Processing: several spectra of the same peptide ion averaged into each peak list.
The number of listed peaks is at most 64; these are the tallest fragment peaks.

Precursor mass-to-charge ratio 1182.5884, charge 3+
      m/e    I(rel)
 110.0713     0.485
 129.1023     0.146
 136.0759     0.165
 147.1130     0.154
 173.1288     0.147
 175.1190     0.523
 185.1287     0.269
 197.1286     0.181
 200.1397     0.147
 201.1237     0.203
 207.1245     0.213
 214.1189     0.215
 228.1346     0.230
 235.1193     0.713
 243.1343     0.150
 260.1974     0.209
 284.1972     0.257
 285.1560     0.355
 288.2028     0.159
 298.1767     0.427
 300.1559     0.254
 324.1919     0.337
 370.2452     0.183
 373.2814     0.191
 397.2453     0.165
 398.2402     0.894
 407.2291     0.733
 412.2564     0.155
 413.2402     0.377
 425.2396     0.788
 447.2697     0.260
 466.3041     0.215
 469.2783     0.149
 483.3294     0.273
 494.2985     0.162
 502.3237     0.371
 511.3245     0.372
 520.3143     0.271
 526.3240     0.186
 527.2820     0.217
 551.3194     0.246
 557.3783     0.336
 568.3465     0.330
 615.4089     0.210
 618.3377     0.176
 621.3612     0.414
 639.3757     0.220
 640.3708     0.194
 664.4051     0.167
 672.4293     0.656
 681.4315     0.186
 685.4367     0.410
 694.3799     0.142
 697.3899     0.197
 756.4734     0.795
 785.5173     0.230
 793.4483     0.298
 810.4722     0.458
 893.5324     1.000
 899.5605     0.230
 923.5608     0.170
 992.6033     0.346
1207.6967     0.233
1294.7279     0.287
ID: Q[Gln->pyro-Glu]IVTLTYPHIGNVGTN[Deamidated]DADEESSQVHAQGLVIR
Estimated probability: 50%
Not ruled out: Q[Gln->pyro-Glu]IVTLTYPHIGN[Deamidated]VGTNDADEESSQVHAQGLVIR, 40%
The peaks do not settle the modification site.
Protein's organism: Escherichia coli
What each peak is (first sequence): 175.1190 is y1+, 288.2028 is y2+, 557.3783 is y5+, 685.4367 is y6+, 756.4734 is y7+, 893.5324 is y8+, 447.2697 is y8++, 992.6033 is y9+, 1207.6967 is y11+, 1294.7279 is y12+, 324.1919 is b3+, 425.2396 is b4+, 639.3757 is b6+, 370.2452 is y3-NH3+, 483.3294 is y4-NH3+, 407.2291 is b4-H2O+, 520.3143 is b5-H2O+, 621.3612 is b6-H2O+, 197.1286 is a2+, 397.2453 is a4+, 173.1288 is int(VT-CO), 200.1397 is int(QV-CO), 201.1237 is int(VT), 207.1245 is int(PH-CO), 214.1189 is int(NV), 228.1346 is int(QV), 235.1193 is int(PH), 285.1560 is int(IGN), 398.2402 is int(QGLV), 618.3377 is int(PHIGNV), 110.0713 is imm H, 136.0759 is imm Y

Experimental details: The sample was sourced from Escherichia coli. Dissociation method: HCD.